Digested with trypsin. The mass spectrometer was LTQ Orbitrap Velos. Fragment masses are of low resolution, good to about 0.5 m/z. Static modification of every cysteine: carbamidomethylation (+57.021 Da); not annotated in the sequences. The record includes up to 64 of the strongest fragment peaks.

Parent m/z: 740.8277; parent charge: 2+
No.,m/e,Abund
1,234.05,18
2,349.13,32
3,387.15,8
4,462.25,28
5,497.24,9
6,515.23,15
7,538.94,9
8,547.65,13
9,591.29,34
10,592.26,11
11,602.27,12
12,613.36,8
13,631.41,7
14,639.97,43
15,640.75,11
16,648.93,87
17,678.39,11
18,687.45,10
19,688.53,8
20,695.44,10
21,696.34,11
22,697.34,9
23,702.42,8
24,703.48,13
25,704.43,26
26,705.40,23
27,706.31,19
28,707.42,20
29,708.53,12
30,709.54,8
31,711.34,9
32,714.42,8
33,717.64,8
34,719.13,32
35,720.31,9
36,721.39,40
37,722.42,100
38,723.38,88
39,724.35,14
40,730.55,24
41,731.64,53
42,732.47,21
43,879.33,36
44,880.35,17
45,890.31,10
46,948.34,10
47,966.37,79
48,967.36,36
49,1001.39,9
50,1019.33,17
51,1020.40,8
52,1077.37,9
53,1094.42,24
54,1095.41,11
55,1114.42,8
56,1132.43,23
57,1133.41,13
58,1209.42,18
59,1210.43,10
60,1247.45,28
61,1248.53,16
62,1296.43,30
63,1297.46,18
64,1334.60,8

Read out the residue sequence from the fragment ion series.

The precursor ion at m/z 740.8277 carries charge 2+, so its neutral mass is 1479.641 Da.

y ladder (C-terminus first), start = water + proton (19.018):
y2 234.05: +215.03 = maybe K/Q + S, or N + T; order not shown
y3 349.13: +115.08 = D
y4 462.25: +113.12 = L/I
y5 591.29: +129.04 = E
y6 719.13: +127.84 = K/Q
y7 879.33: +160.20 = C(+57.02)
y8 966.37: +87.04 = S
y9 1094.42: +128.05 = K/Q
y10 1209.42: +115.00 = D
y11 1296.43: +87.01 = S
From the end of the y ladder to the whole peptide (MH+): 184.22 = maybe A + L/I, or P + S; order not shown

b ladder from the N-terminus, baseline proton = 1.007:
b(n) 387.15: +386.14 = an unresolved gap
b(n) 515.23: +128.08 = K/Q
b(n) 602.27: +87.04 = S
b(n) 890.31: +288.04 = maybe C(+57.02) + K/Q; order not shown
b(n) 1019.33: +129.02 = E
b(n) 1132.43: +113.10 = L/I
b(n) 1247.45: +115.02 = D
b(n) 1334.60: +87.15 = S
From: last b ion; to: whole peptide (MH+ - H2O); difference: 128.04 = K/Q

What the steps support is [184.22 Da]SD(K/Q)SC(K/Q)ELDS(K/Q); they leave the rest open. L is written for L/I.

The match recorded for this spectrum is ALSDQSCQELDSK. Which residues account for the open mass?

AL accounts for the 184.22 gap (calc. 184.121).
Calculated mass 1479.651 Da; observed 1479.641 Da.

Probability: 0.99
Labelled peaks: {"648.93": "y11++", "966.37": "y8", "731.64": "precursor-H2O++", "967.36": "y8 isotope", "879.33": "y7", "591.29": "y5", "349.13": "y3", "719.13": "y6", "1296.43": "y11", "462.25": "y4", "1247.45": "b11", "1094.42": "y9", "1132.43": "b10", "1297.46": "y11 isotope", "234.05": "y2", "1209.42": "y10", "1019.33": "b9", "880.35": "y7 isotope", "1248.53": "b11 isotope", "515.23": "b5", "547.65": "y9++", "1133.41": "b10 isotope", "602.27": "b6", "1095.41": "y9 isotope", "592.26": "y5 isotope", "890.31": "b8", "948.34": "y8-H2O", "1210.43": "y10 isotope", "1001.39": "b9-H2O", "1077.37": "y9-NH3", "720.31": "y6 isotope", "497.24": "b5-H2O", "1020.40": "b9 isotope", "1334.60": "b12", "387.15": "b4", "702.42": "y6-NH3", "1114.42": "b10-H2O"}